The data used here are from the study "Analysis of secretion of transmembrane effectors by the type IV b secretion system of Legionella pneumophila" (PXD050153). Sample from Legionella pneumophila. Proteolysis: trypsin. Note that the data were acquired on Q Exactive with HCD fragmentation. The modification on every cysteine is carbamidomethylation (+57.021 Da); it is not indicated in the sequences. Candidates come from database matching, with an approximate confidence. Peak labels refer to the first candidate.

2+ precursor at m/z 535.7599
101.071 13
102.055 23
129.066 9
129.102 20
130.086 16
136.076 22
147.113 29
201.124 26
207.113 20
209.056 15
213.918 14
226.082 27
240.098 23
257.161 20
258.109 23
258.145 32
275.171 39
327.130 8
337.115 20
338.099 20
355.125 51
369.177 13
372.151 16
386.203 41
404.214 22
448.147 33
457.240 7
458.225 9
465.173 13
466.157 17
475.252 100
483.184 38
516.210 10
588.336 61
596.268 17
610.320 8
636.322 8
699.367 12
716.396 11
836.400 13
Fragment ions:
147.113,y1 +K
275.171,y2 +Q
404.214,y3 +E
475.252,y4 +A
588.336,y5 +L
716.396,y6 +Q
226.082,b2 +(-17.03)-QN
355.125,b3 +E
483.184,b4 +Q
596.268,b5 +L
129.102,y1-H2O
130.086,y1-NH3
257.161,y2-H2O
258.145,y2-NH3
386.203,y3-H2O
457.240,y4-H2O
458.225,y4-NH3
699.367,y6-NH3
209.056,b2-NH3
337.115,b3-H2O
338.099,b3-NH3
465.173,b4-H2O
466.157,b4-NH3
327.130,a3
240.098,int EQ-H2O
258.109,int EQ
372.151,int NEQ
101.071,imm. Q
102.055,imm. E
Candidate sequences:
* (-17.03)-QNEQLAEQK | 99%
Mods: cyclisation to pyroglutamate on the N-terminus
Chemical formula: C44H71N13O18
Explained intensity: 81%
Precursor neutral mass: 1069.505 Da